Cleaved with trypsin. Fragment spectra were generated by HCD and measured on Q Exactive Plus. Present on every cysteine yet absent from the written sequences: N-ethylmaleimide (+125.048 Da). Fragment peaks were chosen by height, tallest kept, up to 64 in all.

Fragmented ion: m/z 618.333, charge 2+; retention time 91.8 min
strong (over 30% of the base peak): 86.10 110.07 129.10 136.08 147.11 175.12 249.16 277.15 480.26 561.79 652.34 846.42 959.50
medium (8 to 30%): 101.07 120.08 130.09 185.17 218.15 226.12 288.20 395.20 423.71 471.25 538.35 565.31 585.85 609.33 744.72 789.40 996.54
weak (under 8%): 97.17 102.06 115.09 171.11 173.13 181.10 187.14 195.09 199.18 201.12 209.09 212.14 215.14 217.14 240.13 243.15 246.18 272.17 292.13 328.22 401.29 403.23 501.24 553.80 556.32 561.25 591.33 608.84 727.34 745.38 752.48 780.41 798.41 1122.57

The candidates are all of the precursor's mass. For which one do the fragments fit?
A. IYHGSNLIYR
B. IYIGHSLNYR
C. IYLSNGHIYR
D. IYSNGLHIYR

IYIGHSLNYR, listed as B. A count of matched b and y ions gives 6 for A, 12 for B, 8 for C and 6 for D.

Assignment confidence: 99%
Interpreted peaks: immonium L/I 86.10, immonium H 110.07, immonium Y 136.08, IG internal 171.11, SL-CO internal 173.13, y1 175.12, GH internal 195.09, SL internal 201.12, a2 249.16, b2 277.15, y6++ 395.20, y7++ 423.71, y8-H2O++ 471.25, y8++ 480.26, y9++ 561.79, y4 565.31, precursor-H2O++ 609.33, y5 652.34, y6 789.40, y7 846.42, y8 959.50, y9 1122.57